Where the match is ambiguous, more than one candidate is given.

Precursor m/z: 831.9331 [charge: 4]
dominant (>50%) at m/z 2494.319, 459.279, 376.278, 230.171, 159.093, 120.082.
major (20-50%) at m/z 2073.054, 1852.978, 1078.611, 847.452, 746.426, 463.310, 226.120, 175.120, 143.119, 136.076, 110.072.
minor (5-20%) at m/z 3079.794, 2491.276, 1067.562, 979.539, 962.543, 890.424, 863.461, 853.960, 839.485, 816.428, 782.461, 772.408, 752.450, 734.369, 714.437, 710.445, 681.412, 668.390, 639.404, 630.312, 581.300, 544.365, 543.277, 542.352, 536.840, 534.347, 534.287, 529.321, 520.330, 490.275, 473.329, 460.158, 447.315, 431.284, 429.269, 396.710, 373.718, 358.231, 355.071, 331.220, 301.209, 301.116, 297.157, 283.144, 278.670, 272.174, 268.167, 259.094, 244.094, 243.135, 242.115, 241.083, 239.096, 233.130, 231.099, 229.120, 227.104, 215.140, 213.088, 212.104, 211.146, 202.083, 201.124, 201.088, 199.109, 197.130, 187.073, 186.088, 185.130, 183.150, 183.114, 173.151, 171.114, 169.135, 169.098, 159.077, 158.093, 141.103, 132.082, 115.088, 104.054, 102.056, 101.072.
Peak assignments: y(1) (376.278) | y(2) (463.310) | y(3) (534.347) | y(4) (681.412) | y(5) (782.461) | y(8) (1078.611) | y(13)^2 (752.450) | b(1) (358.231) | b(2) (429.269) | b(3) (542.352) | b(5) (772.408) | Imm-Q (101.072) | Imm-M (104.054) | Imm-F (120.082) | whole tag (230.171)
Best match: [TMT6plex]-QAIDDDSNQTGQM[Oxidation]VAALAGLPQATFASK[TMT6plex] selected as M+2
P(correct): 90%
Not ruled out: none found
Modified residues: a TMT 6/10/11-plex tag on the N-terminus, oxidation on M13 and a TMT 6/10/11-plex tag on K28 | Elemental formula: C136[13C]8H234N36[15N]2O49S | Theoretical neutral mass: 3321.6917 Da | Explained intensity: 24% | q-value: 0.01 | Taxon: Cupriavidus necator | Observed mass: 3323.703 Da (M+2 peak) | Order taken from the database: D6-A15, A16-L20, P21-A23

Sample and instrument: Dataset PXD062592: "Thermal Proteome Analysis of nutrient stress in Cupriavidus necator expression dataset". In terms of species, the sample is from Cupriavidus necator H16. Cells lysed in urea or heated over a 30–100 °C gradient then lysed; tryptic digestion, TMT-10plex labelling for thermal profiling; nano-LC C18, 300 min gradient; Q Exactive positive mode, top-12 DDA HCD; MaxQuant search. Protein cleavage by trypsin. Acquisition was done on Q Exactive. Note that fragments of known charge are reported as if singly charged.